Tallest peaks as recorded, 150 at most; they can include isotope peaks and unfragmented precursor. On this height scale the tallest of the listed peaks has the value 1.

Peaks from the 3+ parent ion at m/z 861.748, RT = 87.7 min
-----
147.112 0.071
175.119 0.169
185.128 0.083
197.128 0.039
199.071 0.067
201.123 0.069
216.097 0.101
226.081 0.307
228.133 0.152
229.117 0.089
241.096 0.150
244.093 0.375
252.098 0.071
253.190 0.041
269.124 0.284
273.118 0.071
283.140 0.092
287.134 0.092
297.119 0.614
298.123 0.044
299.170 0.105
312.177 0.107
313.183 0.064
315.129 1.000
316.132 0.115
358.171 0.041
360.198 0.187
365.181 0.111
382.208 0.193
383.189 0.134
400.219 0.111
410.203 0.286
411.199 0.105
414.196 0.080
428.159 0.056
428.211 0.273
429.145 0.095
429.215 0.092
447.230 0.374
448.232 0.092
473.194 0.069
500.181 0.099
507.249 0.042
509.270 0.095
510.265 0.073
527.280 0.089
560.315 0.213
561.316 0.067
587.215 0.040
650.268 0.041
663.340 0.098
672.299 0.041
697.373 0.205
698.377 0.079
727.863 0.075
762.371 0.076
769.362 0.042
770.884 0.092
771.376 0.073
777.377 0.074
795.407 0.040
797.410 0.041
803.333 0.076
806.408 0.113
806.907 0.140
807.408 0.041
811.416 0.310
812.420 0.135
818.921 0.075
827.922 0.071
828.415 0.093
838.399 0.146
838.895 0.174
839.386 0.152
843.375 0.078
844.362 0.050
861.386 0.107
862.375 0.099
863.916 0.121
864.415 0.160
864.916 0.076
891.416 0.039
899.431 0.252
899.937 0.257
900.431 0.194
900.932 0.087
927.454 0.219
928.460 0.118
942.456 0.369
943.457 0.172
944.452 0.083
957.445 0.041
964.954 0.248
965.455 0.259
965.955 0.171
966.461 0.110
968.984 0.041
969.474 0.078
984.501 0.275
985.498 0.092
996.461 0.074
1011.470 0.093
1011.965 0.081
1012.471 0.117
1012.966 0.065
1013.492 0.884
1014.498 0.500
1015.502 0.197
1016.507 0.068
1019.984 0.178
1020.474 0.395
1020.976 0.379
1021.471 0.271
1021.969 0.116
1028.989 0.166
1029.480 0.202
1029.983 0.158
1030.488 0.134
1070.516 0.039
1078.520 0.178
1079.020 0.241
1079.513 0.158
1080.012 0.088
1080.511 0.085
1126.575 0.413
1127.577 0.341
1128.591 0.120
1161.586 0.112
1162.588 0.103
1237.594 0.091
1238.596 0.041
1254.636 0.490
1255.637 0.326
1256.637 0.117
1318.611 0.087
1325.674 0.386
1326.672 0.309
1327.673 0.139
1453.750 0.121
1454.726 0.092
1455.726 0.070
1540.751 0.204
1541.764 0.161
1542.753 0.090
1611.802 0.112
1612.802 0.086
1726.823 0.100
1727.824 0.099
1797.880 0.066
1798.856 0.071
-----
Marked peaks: 175.119 -> y1, 360.198 -> y3, 447.230 -> y4, 560.315 -> y5, 697.373 -> y6, 811.416 -> y7, 942.456 -> y8, 1013.492 -> y9, 507.249 -> y9++, 1126.575 -> y10, 1254.636 -> y11, 1325.674 -> y12, 663.340 -> y12++, 1540.751 -> y14, 770.884 -> y14++, 1611.802 -> y15, 806.408 -> y15++, 1726.823 -> y16, 863.916 -> y16++, 1797.880 -> y17, 899.431 -> y17++, 964.954 -> y18++, 1028.989 -> y19++, 1078.520 -> y20++, 244.093 -> b2, 315.129 -> b3, 428.211 -> b4, 527.280 -> b5, 1012.471 -> b19++, 996.461 -> y9-NH3, 762.371 -> y14-NH3++, 1019.984 -> y19-H2O++, 1020.474 -> y19-NH3++, 1161.586 -> y22-H2O++, 226.081 -> b2-H2O, 297.119 -> b3-H2O, 410.203 -> b4-H2O, 509.270 -> b5-H2O, 769.362 -> b7-NH3, 216.097 -> a2, 287.134 -> a3, 400.219 -> a4, 185.128 -> internal-AL, 201.123 -> internal-LS, 228.133 -> internal-VQ, 273.118 -> internal-SGQ, 299.170 -> internal-NAL, 358.171 -> internal-ASQA, 298.123 -> b3-H2O iso1, 316.132 -> b3 iso1, 429.215 -> b4 iso1, 448.232 -> y4 iso1, 561.316 -> y5 iso1, 698.377 -> y6 iso1, 806.907 -> y15++ iso1, 807.408 -> y15++ iso2, 812.420 -> y7 iso1, 864.415 -> y16++ iso1, 864.916 -> y16++ iso2, 899.937 -> y17++ iso1, 900.431 -> y17++ iso2, 900.932 -> y17++ iso3, 943.457 -> y8 iso1, 944.452 -> y8 iso2, 965.455 -> y18++ iso1, 965.955 -> y18++ iso2, 966.461 -> y18++ iso3, 1012.966 -> b19++ iso1, 1014.498 -> y9 iso1, 1015.502 -> y9 iso2, 1016.507 -> y9 iso3, 1020.976 -> y19-NH3++ iso1, 1021.471 -> y19-NH3++ iso2, 1021.969 -> y19-NH3++ iso3, 1079.020 -> y20++ iso1, 1079.513 -> y20++ iso2, 1080.012 -> y20++ iso3, 1127.577 -> y10 iso1, 1255.637 -> y11 iso1, 1256.637 -> y11 iso2, 1326.672 -> y12 iso1, 1327.673 -> y12 iso2, 1541.764 -> y14 iso1, 1612.802 -> y15 iso1, 1727.824 -> y16 iso1
Leading candidate: ENALVQMADASQAQIAMNHLSGQR
Estimated confidence: 99%
Other contenders: none found
Modified residues: none
Intensity explained: 73%
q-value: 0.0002
Residues the ladder does not order: E1-N2, S11-Q12, G22-Q23

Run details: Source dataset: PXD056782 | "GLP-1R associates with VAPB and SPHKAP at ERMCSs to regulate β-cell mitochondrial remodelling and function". The sample analysed here came from Rattus norvegicus. Proteins were digested with trypsin. Fragmentation: HCD; instrument: Q Exactive.